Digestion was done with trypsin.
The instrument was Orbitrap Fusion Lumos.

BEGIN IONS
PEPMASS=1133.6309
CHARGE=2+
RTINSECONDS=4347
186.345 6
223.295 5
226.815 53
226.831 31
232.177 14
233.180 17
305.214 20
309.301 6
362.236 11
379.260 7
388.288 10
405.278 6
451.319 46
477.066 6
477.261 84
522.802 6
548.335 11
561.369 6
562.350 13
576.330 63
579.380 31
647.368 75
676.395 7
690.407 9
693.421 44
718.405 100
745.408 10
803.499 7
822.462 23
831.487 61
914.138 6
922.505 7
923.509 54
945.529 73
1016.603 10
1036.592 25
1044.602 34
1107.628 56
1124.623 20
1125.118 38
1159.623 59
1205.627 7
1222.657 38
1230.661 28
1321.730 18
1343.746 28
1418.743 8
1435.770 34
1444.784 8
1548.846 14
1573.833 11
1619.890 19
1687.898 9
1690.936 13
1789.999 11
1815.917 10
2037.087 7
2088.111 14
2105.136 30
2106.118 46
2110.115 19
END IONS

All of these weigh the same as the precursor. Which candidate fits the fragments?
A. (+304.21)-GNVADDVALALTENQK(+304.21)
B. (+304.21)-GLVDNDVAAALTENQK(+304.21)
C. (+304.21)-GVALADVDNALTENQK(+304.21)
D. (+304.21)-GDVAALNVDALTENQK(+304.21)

D = (+304.21)-GDVAALNVDALTENQK(+304.21). Match counts for b and y ions: 15 for A, 15 for B, 17 for C and 27 for D.

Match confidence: almost certain, 99%
Annotated peaks:
718.405: b5
477.261: b2
647.368: b4
945.529: b7
576.330: b3
831.487: b6
1159.623: b9
1107.628: y7
923.509: y5
451.319: y1
693.421: y3
1125.118: precursor-NH3²⁺
1222.657: y8
1044.602: b8
1435.770: y10
579.380: y2
1343.746: b11
1230.661: b10
1036.592: y6
822.462: y4
305.214: intact tag
1124.623: precursor-H2O²⁺
1619.890: y12
1321.730: y9
1548.846: y11
1690.936: y13
562.350: y2-NH3
1573.833: b13
1789.999: y14
548.335: a3
362.236: b1
1016.603: a8
690.407: a5
1418.743: y10-NH3
1444.784: b12
676.395: y3-NH3
1205.627: y8-NH3
561.369: y2-H2O